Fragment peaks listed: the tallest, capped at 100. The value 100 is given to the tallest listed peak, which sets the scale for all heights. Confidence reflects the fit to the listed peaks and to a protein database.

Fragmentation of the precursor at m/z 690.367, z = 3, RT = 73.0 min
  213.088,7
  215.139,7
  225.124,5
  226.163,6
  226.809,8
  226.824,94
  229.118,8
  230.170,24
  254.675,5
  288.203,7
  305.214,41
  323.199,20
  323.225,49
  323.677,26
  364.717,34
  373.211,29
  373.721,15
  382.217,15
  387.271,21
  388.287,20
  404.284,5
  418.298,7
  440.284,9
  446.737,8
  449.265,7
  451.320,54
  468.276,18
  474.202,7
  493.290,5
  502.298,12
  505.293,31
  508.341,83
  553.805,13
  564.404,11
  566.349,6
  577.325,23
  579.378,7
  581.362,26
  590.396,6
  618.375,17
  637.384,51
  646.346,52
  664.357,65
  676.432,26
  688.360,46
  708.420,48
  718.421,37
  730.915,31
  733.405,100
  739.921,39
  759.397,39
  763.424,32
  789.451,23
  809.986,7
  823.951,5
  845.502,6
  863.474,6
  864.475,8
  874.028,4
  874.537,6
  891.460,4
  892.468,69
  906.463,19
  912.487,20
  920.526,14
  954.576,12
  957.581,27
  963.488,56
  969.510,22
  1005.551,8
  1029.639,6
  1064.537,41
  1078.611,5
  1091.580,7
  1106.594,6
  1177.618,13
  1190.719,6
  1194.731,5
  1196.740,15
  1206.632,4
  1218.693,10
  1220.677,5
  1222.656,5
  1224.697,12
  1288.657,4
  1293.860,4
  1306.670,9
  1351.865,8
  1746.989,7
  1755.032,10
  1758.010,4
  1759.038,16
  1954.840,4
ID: (+304.21)-SGQSVEITGFAGEDVLR (0.99)
PTMs: a TMTpro tag on the N-terminus
Theoretical neutral mass: 2068.0761 Da
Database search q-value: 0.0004
Peak identities:
y2: 288.203
cleaved tag: 305.214
y3: 387.271
b2: 449.265
y4: 502.298
b3: 577.325
b4-H2O: 646.346
b4: 664.357
y6: 688.360
y7: 759.397
b5: 763.424
a6: 864.475
b6: 892.468
y8: 906.463
y9: 963.488
b7: 1005.551
y10: 1064.537
a8: 1078.611
b8: 1106.594
y11: 1177.618
y12-H2O: 1288.657
y12: 1306.670

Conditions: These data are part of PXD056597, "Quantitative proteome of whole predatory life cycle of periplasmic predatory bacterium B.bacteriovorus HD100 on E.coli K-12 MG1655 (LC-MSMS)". The sample derives from Bdellovibrio bacteriovorus HD100. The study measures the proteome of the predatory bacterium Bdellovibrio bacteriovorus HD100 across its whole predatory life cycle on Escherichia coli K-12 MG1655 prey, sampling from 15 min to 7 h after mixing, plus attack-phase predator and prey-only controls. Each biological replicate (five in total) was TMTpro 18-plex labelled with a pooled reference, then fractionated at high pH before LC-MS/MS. Conditions of this sample: strain: HD100 and K-12 MG1655; material: cell pellet; genotype: wild type; medium: Ca/HEPES buffer. Peptides were produced with trypsin as the protease. Instrument of acquisition: Orbitrap Fusion Lumos.